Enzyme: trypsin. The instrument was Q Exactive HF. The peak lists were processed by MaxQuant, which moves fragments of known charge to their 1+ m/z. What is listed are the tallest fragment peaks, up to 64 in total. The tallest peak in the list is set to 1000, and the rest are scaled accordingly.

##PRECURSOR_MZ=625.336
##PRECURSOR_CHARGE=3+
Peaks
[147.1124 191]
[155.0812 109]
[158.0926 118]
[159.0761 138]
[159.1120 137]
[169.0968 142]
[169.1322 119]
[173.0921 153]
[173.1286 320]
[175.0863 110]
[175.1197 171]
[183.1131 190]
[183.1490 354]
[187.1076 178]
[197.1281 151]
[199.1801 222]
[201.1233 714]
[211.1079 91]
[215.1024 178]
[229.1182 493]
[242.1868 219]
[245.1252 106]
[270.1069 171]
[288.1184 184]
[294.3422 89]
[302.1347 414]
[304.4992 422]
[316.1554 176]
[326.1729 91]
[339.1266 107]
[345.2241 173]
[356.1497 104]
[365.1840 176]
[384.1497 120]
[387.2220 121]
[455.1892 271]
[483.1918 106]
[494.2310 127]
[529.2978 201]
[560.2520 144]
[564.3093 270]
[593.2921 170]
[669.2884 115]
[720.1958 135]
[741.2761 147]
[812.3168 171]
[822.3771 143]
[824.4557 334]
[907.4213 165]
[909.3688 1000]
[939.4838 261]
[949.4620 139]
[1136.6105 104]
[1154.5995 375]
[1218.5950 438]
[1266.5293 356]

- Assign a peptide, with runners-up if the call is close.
  LSDVLKPLTDAQVEAM[+15.9949]K
ID confidence: 99%

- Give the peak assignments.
  y1 = 147.11, y3 = 365.18, y4 = 494.23, y5 = 593.29, y8 = 907.42, y11 = 1218.60, b2 = 201.12, b3 = 316.16, y5-CH4SO = 529.30, y11-CH4SO = 1154.60, b2-H2O = 183.11, b11-NH3 = 1136.61, a2 = 173.13, internal-TDA-H2O = 270.11, internal-TDA = 288.12, internal-SDV = 302.13